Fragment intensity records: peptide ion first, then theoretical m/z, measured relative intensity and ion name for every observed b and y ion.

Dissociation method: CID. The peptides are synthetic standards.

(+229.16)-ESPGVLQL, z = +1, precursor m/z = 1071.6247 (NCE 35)
	(359.213,8) (b1)
	(373.245,1) (y3)
	(446.245,40) (b2)
	(543.298,3) (b3)
	(600.319,27) (b4)
	(626.387,50) (y6)
	(699.387,86) (b5)
	(713.419,12) (y7)
	(812.472,83) (b6)
	(940.530,100) (b7)

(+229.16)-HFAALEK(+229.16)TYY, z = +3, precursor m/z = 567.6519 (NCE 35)
	(293.171,14) (b3 2+)
	(328.690,29) (b4 2+)
	(345.145,29) (y2)
	(385.232,24) (b5 2+)
	(449.753,43) (b6 2+)
	(523.292,10) (y6 2+)
	(585.335,10) (b3)
	(628.382,81) (b7 2+)
	(656.372,24) (b4)
	(678.906,100) (b8 2+)
	(760.437,24) (b9 2+)
	(769.456,5) (b5)
	(803.450,14) (y4)
	(932.493,14) (y5)

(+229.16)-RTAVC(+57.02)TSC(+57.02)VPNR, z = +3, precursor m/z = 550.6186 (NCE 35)
	(175.119,19) (y1)
	(193.639,6) (b1 2+)
	(243.145,3) (y4 2+)
	(244.163,8) (b2 2+)
	(279.682,7) (b3 2+)
	(289.162,4) (y2)
	(323.160,3) (y5 2+)
	(329.216,10) (b4 2+)
	(386.215,64) (y3)
	(409.231,27) (b5 2+)
	(417.200,4) (y7 2+)
	(459.755,21) (b6 2+)
	(485.283,35) (y4)
	(487.319,5) (b2)
	(497.216,14) (y8 2+)
	(503.271,30) (b7 2+)
	(558.356,5) (b3)
	(582.268,4) (y10 2+)
	(583.286,100) (b8 2+)
	(632.821,84) (b9 2+)
	(645.314,41) (y5)
	(657.424,10) (b4)
	(681.347,4) (b10 2+)
	(732.346,49) (y6)
	(738.368,63) (b11 2+)
	(817.455,3) (b5)
	(833.393,31) (y7)
	(918.503,3) (b6)
	(993.424,10) (y8)
	(1005.535,3) (b7)
	(1092.492,3) (y9)
	(1163.530,3) (y10)
	(1165.566,6) (b8)
	(1264.634,5) (b9)